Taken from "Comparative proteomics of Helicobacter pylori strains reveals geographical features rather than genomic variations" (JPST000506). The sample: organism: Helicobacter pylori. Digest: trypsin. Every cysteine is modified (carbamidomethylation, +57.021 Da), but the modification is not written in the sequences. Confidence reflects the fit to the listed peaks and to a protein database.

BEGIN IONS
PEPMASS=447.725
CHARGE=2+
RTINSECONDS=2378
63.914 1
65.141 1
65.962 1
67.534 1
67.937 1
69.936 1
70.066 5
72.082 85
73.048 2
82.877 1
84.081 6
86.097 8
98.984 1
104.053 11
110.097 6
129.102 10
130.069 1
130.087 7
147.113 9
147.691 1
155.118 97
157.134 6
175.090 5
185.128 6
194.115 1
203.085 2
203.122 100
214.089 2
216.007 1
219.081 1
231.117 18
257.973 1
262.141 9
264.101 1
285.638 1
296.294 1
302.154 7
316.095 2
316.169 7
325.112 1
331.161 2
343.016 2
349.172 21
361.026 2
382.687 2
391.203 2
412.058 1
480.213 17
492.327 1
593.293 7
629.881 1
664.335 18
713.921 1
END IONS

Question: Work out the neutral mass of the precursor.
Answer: (m/z − 1.00728) × 2 = 893.435 Da.

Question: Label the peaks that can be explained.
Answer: y1 +K = 147.113; y2 +D = 262.141; y3 +S = 349.172; y4 +M = 480.213; y5 +L = 593.293; y6 +A = 664.335; b2 +VM = 231.117; b3 +A = 302.154; y1-H2O = 129.102; y1-NH3 = 130.087; y3-H2O = 331.161; a2 = 203.122; AL-CO internal = 157.134; MA-CO internal = 175.090; AL internal = 185.128; MA internal = 203.085; MS internal = 219.081; MAL internal = 316.169; imm. V = 72.082; imm. K-NH3 = 84.081; imm. L/I = 86.097; imm. M = 104.053

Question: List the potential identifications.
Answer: VMALMSDK (confident)

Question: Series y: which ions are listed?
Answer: y1, y2, y3, y4, y5 and y6.